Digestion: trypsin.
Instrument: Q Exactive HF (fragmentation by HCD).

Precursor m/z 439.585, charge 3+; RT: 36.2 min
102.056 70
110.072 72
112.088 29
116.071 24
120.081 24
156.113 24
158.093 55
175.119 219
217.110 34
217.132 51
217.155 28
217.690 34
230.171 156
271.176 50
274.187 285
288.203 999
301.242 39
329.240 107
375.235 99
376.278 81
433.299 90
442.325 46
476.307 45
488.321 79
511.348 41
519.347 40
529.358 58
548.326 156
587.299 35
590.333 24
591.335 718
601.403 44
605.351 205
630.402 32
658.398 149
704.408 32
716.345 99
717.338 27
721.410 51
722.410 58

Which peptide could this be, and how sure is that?
(tmt)-DQGGELLSLR (secure)

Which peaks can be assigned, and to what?
102.056 -> imm E; 112.088 -> imm R-17; 158.093 -> y1-17; 175.119 -> y1; 230.171 -> tag ion; 271.176 -> y2-17; 288.203 -> y2; 375.235 -> y3; 488.321 -> y4; 587.299 -> b4; 601.403 -> y5; 716.345 -> b5

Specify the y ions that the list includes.
y1, y2, y3, y4 and y5.

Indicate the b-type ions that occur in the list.
b4 and b5.

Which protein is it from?
Histidine--tRNA ligase, cytoplasmic (Hars1, Q4QQV4), residues 119 to 128 (shared; other genes: 3).

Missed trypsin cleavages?
None.